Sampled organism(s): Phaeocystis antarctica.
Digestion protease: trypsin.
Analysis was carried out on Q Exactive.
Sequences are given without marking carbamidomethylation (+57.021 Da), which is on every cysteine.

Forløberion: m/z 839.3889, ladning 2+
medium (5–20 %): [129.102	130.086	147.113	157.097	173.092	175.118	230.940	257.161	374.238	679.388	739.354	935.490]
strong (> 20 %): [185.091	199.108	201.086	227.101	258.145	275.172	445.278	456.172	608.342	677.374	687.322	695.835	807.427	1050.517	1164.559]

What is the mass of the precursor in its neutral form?
1676.763 Da, which is the difference m/z − 1.00728 multiplied by 2.

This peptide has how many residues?
16 residues long.

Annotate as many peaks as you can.
- 147.113: y(1)
- 275.172: y(2)
- 374.238: y(3)
- 445.278: y(4)
- 608.342: y(5)
- 679.388: y(6)
- 807.427: y(8)
- 935.490: y(9)
- 1050.517: y(10)
- 1164.559: y(11)
- 695.835: y(13)++
- 739.354: y(14)++
- 201.086: b(2)
- 129.102: y(1)-H2O
- 130.086: y(1)-NH3
- 257.161: y(2)-H2O
- 258.145: y(2)-NH3
- 687.322: y(13)-NH3++
- 173.092: a(2)
- 157.097: int SP-CO
- 185.091: int SP
- 199.108: int PE-CO
- 227.101: int PE
- 456.172: int PEND

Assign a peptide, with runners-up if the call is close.
AESPENDQGAAYAVQK (prob. 99%)

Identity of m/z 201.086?
m/z: 201.086 | Ion: b(2) | Description: the first 2 residues (AE), charge 1+

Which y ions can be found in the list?
y1, y2, y3, y4, y5, y6, y8, y9, y10, y11, y13 and y14.

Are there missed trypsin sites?
No site was missed.